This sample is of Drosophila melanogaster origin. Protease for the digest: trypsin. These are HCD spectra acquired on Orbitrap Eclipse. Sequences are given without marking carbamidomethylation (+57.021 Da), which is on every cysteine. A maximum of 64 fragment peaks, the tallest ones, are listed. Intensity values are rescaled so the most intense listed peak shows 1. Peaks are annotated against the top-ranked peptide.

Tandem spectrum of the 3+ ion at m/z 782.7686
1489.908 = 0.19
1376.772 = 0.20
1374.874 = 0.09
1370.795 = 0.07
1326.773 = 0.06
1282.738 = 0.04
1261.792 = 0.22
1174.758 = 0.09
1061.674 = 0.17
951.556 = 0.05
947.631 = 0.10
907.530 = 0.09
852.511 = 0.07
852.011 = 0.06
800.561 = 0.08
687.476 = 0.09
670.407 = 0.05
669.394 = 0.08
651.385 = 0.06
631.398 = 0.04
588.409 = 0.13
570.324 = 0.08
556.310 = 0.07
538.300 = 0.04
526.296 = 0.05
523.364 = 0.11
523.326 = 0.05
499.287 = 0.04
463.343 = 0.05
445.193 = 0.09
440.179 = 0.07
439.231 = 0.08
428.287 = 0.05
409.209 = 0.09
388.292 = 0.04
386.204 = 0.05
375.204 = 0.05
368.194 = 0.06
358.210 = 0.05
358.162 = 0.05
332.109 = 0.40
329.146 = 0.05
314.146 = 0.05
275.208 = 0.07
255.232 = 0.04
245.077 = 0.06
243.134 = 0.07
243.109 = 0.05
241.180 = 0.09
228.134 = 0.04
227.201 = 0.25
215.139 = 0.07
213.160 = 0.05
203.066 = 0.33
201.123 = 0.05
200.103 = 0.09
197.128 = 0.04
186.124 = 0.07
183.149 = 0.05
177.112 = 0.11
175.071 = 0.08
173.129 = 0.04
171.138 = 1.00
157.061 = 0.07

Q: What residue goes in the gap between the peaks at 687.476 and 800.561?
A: The spacing of 113.085 matches leucine or isoleucine (L/I), whose residue mass is 113.084.

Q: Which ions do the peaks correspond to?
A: y2 +KK at 275.208; y3 +L at 388.292; y5 +SL at 588.409; y6 +V at 687.476; y7 +L at 800.561; y8 +F at 947.631; y9 +N at 1061.674; y10 +I at 1174.758; y11 +S at 1261.792; y11++ at 631.398; y12 +L at 1374.874; y13 +N[Deamidated] at 1489.908; y15++ +NV at 852.011; y17++ +AQ at 951.556; b2 +SD at 203.066; b3 +E at 332.109; b4 +L at 445.193; y16-NH3++ at 907.530; a2 at 175.071; internal AQN at 314.146; internal NVN[Deamidated] at 329.146; internal DEL at 358.162; internal INF at 375.204; y15++ isotope at 852.511

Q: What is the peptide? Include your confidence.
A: {"SDELAQNVN[Deamidated]LSINFLVSLLKK": "90%", "SDELAQN[Deamidated]VNLSINFLVSLLKK": "5%"}

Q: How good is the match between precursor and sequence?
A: Using the theoretical m/z of 782.7687, one obtains an error of -0.1 ppm.

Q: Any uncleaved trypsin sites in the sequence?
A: Cleavage did not occur after K20; the total is 1.

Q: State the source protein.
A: Large ribosomal subunit protein uL1 (RpL10Ab, Q9VTP4), residues 176 to 196.

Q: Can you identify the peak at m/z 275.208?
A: mz=275.208; ion=y2; description=the last 2 residues (KK), charge 1+